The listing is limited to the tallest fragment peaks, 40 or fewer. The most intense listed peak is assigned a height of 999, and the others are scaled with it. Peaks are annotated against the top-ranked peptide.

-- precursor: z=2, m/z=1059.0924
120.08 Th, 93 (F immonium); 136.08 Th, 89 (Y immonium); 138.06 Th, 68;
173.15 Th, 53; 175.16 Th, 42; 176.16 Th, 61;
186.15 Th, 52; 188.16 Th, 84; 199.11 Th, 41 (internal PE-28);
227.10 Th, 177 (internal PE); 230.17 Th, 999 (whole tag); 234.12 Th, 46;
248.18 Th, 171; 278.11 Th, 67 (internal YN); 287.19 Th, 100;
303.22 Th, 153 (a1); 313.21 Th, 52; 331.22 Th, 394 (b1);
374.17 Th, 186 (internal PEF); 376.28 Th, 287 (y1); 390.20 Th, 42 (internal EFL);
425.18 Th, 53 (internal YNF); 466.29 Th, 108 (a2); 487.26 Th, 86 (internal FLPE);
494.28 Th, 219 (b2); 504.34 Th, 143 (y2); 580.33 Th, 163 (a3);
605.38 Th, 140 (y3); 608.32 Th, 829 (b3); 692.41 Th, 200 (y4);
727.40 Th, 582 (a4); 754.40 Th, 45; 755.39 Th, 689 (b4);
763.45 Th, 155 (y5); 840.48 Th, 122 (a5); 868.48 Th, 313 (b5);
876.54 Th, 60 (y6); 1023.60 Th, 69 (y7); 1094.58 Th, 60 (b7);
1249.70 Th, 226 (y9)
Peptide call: (+229.16)-TYNFLPEFLASTQK(+229.16)
Match confidence: 99%
PTMs: a TMT 6/10/11-plex tag on the N-terminus and a TMT 6/10/11-plex tag on K14
Theoretical neutral mass: 2116.1610 Da
Precursor error: +4.3 ppm
Share of listed intensity explained: 90%
Bonds covered: 12 of 13
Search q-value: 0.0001
Taxon: Mus musculus

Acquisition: The sample is from Mus musculus. Recorded for this sample: material: spinal cord, Triton X-100 insoluble fraction; extract: 0.5% Triton X-100 insoluble fraction. Enzyme: trypsin. The measurements were made on Orbitrap Fusion Lumos.